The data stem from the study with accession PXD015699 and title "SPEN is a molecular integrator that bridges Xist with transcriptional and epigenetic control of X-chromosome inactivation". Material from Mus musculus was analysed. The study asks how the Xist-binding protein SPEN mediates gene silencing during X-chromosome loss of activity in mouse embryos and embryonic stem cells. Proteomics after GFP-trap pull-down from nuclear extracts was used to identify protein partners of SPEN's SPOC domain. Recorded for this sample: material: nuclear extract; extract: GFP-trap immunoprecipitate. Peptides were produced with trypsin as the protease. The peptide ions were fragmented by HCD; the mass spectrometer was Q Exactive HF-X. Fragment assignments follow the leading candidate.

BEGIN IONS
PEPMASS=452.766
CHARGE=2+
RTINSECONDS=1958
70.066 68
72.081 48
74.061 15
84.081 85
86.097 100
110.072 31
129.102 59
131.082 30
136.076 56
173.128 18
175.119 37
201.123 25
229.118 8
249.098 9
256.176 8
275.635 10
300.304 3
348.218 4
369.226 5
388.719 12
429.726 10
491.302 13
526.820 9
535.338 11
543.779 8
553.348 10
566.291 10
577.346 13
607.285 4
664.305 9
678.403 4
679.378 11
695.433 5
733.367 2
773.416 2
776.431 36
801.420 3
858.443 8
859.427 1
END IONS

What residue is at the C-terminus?
Arginine (R).

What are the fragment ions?
y1 +R = 175.12 | y4 +DLY = 566.29 | y5 +L = 679.38 | y6 +P = 776.43 | y6 2+ = 388.72 | int. LD-CO = 201.12 | int. LD = 229.12 | Imm-P = 70.07 | Imm-K-NH3 = 84.08 | Imm-L/I = 86.10 | Imm-Y = 136.08

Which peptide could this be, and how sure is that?
* KPLDLYR, 0.95

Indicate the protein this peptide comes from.
AT-rich interactive domain-containing protein 1A (Arid1a, A2BH40), residues 1048 to 1054.